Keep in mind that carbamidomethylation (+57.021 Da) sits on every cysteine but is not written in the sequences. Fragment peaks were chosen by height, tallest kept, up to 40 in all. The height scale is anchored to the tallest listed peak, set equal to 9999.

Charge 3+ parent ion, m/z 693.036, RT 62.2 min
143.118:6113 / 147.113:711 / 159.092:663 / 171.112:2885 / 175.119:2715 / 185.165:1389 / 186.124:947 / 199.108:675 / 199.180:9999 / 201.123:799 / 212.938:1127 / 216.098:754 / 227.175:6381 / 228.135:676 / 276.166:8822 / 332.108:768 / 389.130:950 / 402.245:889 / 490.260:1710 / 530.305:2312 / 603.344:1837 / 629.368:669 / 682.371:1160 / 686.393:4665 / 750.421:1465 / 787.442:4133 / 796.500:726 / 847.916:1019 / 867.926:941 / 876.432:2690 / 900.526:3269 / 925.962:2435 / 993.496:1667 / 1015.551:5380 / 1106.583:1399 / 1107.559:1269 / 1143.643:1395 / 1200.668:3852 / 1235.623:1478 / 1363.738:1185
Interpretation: LLVGSEDYGKDLTGVQNLR
Probability correct: 0.99
Modifications: none
Explained intensity: 62%
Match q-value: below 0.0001
Neutral mass: 2076.086 Da
Order taken from the database: S5-D7, N17-L18
Annotation: 199.180 a2 | 227.175 b2 | 1015.551 y9 | 686.393 y6 | 787.442 y7 | 1200.668 y11 | 900.526 y8 | 175.119 y1 | 876.432 y16(2+) | 925.962 y17(2+) | 530.305 y4 | 1143.643 y10 | 1363.738 y12 | 682.371 y12(2+) | 847.916 y15(2+) | 389.130 GSED internal | 186.124 GK internal | 867.926 y16-NH3(2+) | 402.245 y3 | 332.108 SED internal | 228.135 VQ internal | 629.368 y5
Another precursor seems to contribute: GLEEGM(ox)AHEINEFIVDTR, 3+, precursor 692.66. Ions: 171.112 b2 | 276.166 y2 | 490.260 y4 | 603.344 y5 | 993.496 y8 | 1106.583 y9 | 1235.623 y10

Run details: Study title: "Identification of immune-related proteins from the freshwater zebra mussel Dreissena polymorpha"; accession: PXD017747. This one is from Dreissena polymorpha. Cleavage enzyme: trypsin. Instrument: Q Exactive HF.